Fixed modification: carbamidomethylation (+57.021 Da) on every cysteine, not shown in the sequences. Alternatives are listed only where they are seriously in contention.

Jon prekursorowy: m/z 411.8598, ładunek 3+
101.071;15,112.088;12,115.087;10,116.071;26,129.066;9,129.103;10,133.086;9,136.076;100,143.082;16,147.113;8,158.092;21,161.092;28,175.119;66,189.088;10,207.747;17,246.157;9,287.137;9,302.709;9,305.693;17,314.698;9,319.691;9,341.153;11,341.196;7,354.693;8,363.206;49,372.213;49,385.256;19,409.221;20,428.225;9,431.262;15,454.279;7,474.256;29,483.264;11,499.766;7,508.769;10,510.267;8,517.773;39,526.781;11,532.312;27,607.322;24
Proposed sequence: TSTRT(ph)PTYAR, 50%; else TST(ph)RTPTYAR, 40%; else TS(ph)TRTPTYAR, 5%
Localization is not certain.
Precursor neutral mass: 1232.558 Da
Fragment annotation (first sequence): imm(Y) = 136.08, y1 = 175.12, y9-H3PO4++ = 517.77, y8-H3PO4++ = 474.26, a2 = 161.09, y5 = 607.32, y1-NH3 = 158.09, y3 = 409.22, imm(R-NH3) = 112.09, b2 = 189.09, b4-H2O = 428.23, y2 = 246.16, y4 = 510.27

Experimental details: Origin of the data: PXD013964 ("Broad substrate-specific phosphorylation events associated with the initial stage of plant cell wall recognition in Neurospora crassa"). The sample is from Neurospora crassa. Sample details: strain: FGSC 2489; genotype: wild type; medium: Vogel's salts, pre-grown on 2% sucrose; treatment: no carbon; time: 1 hour; extract: IMAC phosphopeptide enrichment. Instrument | Q Exactive.